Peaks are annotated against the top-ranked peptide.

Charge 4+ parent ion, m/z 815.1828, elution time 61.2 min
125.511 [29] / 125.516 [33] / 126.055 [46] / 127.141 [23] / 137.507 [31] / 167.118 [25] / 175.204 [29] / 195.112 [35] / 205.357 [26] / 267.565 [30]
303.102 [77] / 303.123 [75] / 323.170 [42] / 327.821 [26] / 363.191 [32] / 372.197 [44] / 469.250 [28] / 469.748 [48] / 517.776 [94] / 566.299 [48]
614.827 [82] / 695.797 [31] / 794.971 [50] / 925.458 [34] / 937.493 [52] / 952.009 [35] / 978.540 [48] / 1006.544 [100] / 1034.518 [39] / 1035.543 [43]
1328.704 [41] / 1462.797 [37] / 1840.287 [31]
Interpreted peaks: 323.170: internal PPQ; 363.191: b7++; 372.197: y7++; 469.250: y9++; 517.776: y10++; 566.299: y11++; 614.827: y12++; 937.493: y9; 1006.544: b10; 1328.704: b13
ID: RGPYPPGPLAPPQPFGPGFVPPPPPPPYGPGR, 90%
Mass error: +1.4 ppm; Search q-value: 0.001; Source protein: Submaxillary gland androgen-regulated protein 3B (SMR3B, P02814); Species: Homo sapiens; Specificity: one end was not made by the enzyme

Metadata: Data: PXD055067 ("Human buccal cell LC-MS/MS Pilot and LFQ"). Sample: Homo sapiens. Sample details: material: buccal epithelial cells; clinical group: healthy control. The digestion used trypsin. The spectra come from Q Exactive HF-X, and fragmentation was by HCD.